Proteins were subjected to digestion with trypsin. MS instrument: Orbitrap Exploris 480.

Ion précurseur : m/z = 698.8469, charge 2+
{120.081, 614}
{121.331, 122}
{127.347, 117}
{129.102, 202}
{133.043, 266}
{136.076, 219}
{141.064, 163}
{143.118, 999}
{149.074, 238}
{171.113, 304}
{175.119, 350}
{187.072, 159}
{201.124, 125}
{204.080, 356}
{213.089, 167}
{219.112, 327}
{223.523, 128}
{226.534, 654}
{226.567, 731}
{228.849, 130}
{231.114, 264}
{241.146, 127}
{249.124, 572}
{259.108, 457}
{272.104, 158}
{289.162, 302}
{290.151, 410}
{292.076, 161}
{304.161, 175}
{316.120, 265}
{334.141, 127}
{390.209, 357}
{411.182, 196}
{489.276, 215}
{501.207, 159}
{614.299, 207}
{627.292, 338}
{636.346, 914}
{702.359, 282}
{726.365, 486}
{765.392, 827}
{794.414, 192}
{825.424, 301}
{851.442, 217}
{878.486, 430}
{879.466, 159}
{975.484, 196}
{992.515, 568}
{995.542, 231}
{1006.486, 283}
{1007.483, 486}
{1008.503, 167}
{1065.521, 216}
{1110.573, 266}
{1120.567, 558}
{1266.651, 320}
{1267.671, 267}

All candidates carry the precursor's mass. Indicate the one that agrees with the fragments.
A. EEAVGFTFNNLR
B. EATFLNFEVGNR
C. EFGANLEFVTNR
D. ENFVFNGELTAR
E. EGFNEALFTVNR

C
Matched b and y ions by option: 1 for A, 2 for B, 11 for C, 1 for D and 6 for E.

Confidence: confident, 99%
Explained peaks: 120.081 -> imm(F); 175.119 -> y1; 201.124 -> int(VT); 249.124 -> a2; 259.108 -> b2-H2O; 289.162 -> y2; 334.141 -> b3; 390.209 -> y3; 489.276 -> y4; 501.207 -> b5-H2O; 614.299 -> b6-H2O; 636.346 -> y5; 765.392 -> y6; 878.486 -> y7; 975.484 -> y8-NH3; 992.515 -> y8; 1007.483 -> b9; 1120.567 -> y10